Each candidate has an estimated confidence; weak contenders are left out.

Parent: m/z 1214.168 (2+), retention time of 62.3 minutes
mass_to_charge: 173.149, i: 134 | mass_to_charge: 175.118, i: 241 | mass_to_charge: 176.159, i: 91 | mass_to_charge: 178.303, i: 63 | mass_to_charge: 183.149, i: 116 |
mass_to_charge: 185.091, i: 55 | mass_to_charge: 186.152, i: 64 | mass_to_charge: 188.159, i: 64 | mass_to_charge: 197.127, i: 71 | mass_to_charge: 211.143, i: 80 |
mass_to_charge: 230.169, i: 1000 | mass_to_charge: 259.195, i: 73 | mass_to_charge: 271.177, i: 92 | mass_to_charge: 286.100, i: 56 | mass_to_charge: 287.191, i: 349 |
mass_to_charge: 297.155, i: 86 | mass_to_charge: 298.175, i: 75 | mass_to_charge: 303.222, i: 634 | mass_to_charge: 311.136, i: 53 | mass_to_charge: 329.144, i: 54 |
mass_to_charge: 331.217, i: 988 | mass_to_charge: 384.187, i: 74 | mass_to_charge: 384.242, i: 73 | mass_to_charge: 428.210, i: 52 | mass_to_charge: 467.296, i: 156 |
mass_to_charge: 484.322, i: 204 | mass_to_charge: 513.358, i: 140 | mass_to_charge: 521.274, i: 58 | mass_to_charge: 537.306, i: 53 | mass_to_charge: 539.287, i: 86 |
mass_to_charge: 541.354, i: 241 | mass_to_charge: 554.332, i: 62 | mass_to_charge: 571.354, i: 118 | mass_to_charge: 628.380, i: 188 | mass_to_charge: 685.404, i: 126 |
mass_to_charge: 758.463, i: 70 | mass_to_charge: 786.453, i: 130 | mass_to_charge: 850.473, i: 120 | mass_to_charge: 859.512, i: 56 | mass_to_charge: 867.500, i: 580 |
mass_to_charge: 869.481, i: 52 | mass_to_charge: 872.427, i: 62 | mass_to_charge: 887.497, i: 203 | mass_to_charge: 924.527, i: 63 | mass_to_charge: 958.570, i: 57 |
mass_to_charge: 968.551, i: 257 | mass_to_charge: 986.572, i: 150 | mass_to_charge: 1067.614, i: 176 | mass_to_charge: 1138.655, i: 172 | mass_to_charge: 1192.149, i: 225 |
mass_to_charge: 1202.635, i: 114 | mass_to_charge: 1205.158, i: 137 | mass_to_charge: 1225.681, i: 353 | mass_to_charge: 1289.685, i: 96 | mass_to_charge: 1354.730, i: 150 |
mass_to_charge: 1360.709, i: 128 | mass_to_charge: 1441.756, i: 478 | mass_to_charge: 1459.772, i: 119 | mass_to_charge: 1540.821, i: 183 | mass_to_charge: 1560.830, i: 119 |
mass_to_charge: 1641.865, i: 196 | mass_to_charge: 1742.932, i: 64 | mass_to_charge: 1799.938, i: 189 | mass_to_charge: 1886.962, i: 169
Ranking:
#1 [TMT6plex]-TPLSGTTVSESAVTPAQSPVLR: 0.99
Modifications: a TMT 6/10/11-plex tag on the N-terminus; Calculated mass: 2426.3220 Da; Matched intensity: 84%; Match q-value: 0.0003; Cleavage: one end was not made by the enzyme
Peak assignments: 175.118: y_1; 183.149: int(PL-CO); 185.091: int(SP); 197.127: int(PV); 211.143: int(PL); 230.169: whole tag; 271.177: y_2-NH3; 297.155: int(PAQ); 298.175: int(PLS); 303.222: a_1; 331.217: b_1; 384.187: int(PAQS); 467.296: y_4-NH3; 484.322: y_4; 513.358: a_3; 541.354: b_3; 554.332: y_5-NH3; 571.354: y_5; 628.380: b_4; 685.404: b_5; 786.453: b_6; 850.473: y_8-NH3; 867.500: y_8; 869.481: b_7-H2O; 887.497: b_7; 958.570: a_8; 968.551: y_9; 986.572: b_8; 1067.614: y_10; 1138.655: y_11; 1202.635: b_10; 1205.158: prec-H2O^2+; 1225.681: y_12; 1289.685: b_11; 1354.730: y_13; 1360.709: b_12; 1441.756: y_14; 1459.772: b_13; 1540.821: y_15; 1560.830: b_14; 1641.865: y_16; 1742.932: y_17; 1799.938: y_18; 1886.962: y_19

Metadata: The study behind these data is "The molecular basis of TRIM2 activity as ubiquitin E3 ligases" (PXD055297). The study covers Homo sapiens and Mus musculus. Sample details: method: TMT isobaric labelling, high pH reversed-phase fractionation, nanoLC-MS/MS DDA; fraction: fraction 11. Cleaved with trypsin. Precursors were fragmented using HCD.